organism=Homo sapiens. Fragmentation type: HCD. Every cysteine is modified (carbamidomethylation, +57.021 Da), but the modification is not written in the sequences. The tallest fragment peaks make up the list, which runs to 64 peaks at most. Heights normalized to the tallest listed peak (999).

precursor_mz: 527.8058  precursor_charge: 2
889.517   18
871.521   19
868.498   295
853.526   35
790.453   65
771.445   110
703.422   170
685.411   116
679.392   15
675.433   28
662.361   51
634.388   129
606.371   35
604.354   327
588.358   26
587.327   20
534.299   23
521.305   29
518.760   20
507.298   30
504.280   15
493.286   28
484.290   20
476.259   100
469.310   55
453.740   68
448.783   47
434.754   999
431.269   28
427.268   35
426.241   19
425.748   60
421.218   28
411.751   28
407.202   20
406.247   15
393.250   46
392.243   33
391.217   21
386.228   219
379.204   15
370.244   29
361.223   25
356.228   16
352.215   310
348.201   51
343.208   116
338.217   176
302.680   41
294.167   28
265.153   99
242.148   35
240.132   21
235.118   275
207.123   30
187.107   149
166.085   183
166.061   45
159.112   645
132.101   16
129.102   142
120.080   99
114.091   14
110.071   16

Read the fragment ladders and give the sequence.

The precursor ion at m/z 527.8058 carries charge 2+, so its neutral mass is 1053.597 Da.

The y ions, taken from the C-terminus, build up from water plus a proton (19.018):
y1 166.085: +147.067 = F
y2 265.153: +99.068 = V
y3 393.250: +128.097 = K
y4 521.305: +128.055 = Q
y5 634.388: +113.083 = L/I
y6 771.445: +137.057 = H
y7 868.498: +97.053 = P
Delta mass, final y ion to intact peptide (MH+): 186.11 = maybe S + V; order not shown

b series read N-terminus first; origin at a proton (1.007):
b2 187.107: +186.100 = maybe S + V; order not shown
b4 421.218: +234.111 = maybe A + Y, or F + S, or H + P; order not shown
b5 534.299: +113.081 = L/I
b6 662.361: +128.062 = Q
b7 790.453: +128.092 = K
b8 889.517: +99.064 = V
End of the b ladder to MH+ - H2O: 147.08 = F

Together the steps give {186.100}PHLQKVF, with each open stretch written as its mass. Read L as L or I.

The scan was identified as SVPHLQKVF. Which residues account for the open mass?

186.100 = SV (calculated 186.100)
Total: 1053.597 Da calculated, 1053.597 Da from the precursor.

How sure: 0.99
Peak labels:
H immonium	110.071
F immonium	120.080
a2	159.112
y1	166.085
b2	187.107
int(PH-CO)	207.123
int(PH)	235.118
int(LQ)	242.148
y2	265.153
int(PHL)	348.201
int(QKV)	356.228
int(LQK)	370.244
int(HLQ)	379.204
y6²⁺	386.228
y3	393.250
b4	421.218
y7-NH3²⁺	426.241
y7²⁺	434.754
int(LQKV)	469.310
int(PHLQ)	476.259
y8²⁺	484.290
y4-NH3	504.280
int(HLQK)	507.298
y4	521.305
b5	534.299
int(PHLQK)	604.354
y5	634.388
b6	662.361
int(PHLQKV)	703.422
y6	771.445
b7	790.453
y7	868.498
b8	889.517